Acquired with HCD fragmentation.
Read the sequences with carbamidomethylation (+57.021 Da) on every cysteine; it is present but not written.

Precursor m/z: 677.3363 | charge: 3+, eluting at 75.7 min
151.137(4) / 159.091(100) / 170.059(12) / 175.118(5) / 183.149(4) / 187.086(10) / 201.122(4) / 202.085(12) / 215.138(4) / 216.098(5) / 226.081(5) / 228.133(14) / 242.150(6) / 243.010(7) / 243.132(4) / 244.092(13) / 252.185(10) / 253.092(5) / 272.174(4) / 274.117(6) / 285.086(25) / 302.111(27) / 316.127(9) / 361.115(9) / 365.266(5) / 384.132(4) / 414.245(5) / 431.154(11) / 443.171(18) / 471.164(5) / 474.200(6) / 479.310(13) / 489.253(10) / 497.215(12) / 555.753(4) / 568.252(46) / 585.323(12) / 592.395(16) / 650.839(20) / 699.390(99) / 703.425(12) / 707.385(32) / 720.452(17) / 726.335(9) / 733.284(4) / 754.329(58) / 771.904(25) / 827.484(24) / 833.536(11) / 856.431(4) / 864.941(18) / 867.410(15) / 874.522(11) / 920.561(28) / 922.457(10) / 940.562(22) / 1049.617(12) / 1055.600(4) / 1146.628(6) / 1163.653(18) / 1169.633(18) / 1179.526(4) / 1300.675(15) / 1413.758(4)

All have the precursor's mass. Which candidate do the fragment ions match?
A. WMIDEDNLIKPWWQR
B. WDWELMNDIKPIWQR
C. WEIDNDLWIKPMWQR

B fits best.

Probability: 99%
Identified fragments:
m/z 175.12: y1
m/z 489.25: y3
m/z 699.39: y5
m/z 827.48: y6
m/z 414.25: y6++
m/z 940.56: y7
m/z 1055.60: y8
m/z 1169.63: y9
m/z 585.32: y9++
m/z 1300.68: y10
m/z 650.84: y10++
m/z 1413.76: y11
m/z 707.39: y11++
m/z 771.90: y12++
m/z 864.94: y13++
m/z 922.46: y14++
m/z 302.11: b2
m/z 856.43: y13-NH3++
m/z 274.12: a2
m/z 215.14: internal EL-CO
m/z 243.13: internal EL
m/z 316.13: internal WE
m/z 361.12: internal MND
m/z 431.15: internal DWE
m/z 474.20: internal LMND
m/z 159.09: imm(W)